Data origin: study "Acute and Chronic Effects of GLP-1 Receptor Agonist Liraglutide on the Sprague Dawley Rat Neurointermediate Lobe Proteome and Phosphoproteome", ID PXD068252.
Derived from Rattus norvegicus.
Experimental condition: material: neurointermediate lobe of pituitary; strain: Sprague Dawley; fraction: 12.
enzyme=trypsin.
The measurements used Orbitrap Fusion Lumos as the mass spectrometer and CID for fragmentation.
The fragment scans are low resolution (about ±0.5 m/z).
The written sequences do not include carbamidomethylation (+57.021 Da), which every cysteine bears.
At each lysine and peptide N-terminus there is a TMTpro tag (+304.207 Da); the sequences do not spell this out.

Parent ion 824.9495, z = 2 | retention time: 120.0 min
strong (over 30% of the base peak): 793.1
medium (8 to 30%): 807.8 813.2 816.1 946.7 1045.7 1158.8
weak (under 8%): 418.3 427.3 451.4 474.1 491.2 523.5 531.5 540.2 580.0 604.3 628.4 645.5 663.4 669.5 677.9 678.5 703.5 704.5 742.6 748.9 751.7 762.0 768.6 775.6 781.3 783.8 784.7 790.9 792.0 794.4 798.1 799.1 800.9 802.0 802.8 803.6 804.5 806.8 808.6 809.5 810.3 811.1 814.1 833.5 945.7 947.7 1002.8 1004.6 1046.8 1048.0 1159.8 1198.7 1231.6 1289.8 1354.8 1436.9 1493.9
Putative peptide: LLGNMIVIMM[Oxidation]GH
Match confidence: 95%
Modified residues: oxidation on M10; Chemical formula: C66[13C]7H126N16[15N]2O18S3; Intensity explained: 30%; Termini: one end was not made by the enzyme; Order not fixed by the main ion series: G3-M5
Peak labels:
mz,ion
1045.7,b(7)
816.1,prec-H2O++
1158.8,b(8)
946.7,b(6)
703.5,y(6)
604.3,y(5)
491.2,y(4)
1289.8,b(9)
1493.9,b(11)
1046.8,b(7) 13C
1159.8,b(8) 13C
833.5,b(5)
418.3,b(1)
531.5,b(2)
1231.6,y(11)
704.5,y(6) 13C
947.7,b(6) 13C
1436.9,b(10)